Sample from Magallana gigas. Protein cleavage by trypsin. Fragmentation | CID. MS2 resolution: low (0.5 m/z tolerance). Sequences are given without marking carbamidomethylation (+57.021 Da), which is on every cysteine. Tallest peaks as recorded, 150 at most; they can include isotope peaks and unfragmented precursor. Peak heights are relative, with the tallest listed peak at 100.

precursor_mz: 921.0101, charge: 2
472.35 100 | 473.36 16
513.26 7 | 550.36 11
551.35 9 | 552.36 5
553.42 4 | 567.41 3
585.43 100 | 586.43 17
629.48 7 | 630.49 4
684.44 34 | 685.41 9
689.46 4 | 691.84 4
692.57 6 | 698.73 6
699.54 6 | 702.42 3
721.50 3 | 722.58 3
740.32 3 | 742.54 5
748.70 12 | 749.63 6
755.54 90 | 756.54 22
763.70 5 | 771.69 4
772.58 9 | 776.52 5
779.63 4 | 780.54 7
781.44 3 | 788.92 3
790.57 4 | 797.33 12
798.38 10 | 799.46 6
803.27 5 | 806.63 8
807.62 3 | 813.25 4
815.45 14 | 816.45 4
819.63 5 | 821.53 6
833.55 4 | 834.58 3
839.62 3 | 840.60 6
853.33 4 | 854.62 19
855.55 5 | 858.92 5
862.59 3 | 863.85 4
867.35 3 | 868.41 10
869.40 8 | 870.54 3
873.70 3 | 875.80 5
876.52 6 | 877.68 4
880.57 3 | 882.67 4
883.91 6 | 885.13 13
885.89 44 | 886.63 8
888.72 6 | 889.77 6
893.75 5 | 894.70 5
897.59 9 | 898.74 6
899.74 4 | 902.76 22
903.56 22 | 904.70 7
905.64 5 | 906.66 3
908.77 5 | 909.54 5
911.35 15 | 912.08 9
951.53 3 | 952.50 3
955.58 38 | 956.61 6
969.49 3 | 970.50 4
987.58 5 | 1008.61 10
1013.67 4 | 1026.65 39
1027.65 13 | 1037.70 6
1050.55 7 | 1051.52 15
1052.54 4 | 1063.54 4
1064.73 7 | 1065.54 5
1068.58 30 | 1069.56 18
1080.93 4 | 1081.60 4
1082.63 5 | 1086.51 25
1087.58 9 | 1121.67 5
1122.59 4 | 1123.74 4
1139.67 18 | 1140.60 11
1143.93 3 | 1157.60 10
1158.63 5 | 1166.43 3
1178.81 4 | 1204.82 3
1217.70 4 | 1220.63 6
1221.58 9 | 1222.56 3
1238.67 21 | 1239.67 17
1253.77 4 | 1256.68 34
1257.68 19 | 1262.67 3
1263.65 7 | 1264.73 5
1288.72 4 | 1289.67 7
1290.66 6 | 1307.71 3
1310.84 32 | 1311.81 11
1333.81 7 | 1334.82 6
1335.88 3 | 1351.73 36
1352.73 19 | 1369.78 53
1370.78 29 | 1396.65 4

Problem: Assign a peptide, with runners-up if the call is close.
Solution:
- DQTSVGNLATVAVLPISR (confidence 99%)

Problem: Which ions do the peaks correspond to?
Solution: 472.35 [y4] | 473.36 [y4 isotope] | 513.26 [b5-18] | 567.41 [y5-18] | 585.43 [y5] | 586.43 [y5 isotope] | 684.44 [y6] | 702.42 [b7] | 755.54 [y7] | 756.54 [y7 isotope] | 797.33 [b8-18] | 815.45 [b8] | 816.45 [b8 isotope] | 854.62 [y8] | 855.55 [y8 isotope] | 868.41 [b9-18] | 912.08 [precursor-18^2+] | 955.58 [y9] | 956.61 [y9 isotope] | 969.49 [b10-18] | 970.50 [b10-17] | 987.58 [b10] | 1008.61 [y10-18] | 1026.65 [y10] | 1027.65 [y10 isotope] | 1068.58 [b11-18] | 1086.51 [b11] | 1087.58 [b11 isotope] | 1139.67 [y11 or b12-18] | 1157.60 [b12] | 1158.63 [b12 isotope] | 1238.67 [b13-18] | 1253.77 [y12] | 1256.68 [b13] | 1257.68 [b13 isotope] | 1310.84 [y13] | 1311.81 [y13 isotope] | 1351.73 [b14-18] | 1369.78 [b14] | 1370.78 [b14 isotope]

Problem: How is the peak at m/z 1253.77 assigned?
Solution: The peak at m/z 1253.77 is y12: the last 12 residues (NLATVAVLPISR), charge 1+.

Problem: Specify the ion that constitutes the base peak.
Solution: The peak at m/z 472.35 belongs to y4, i.e. the last 4 residues (PISR), charge 1+.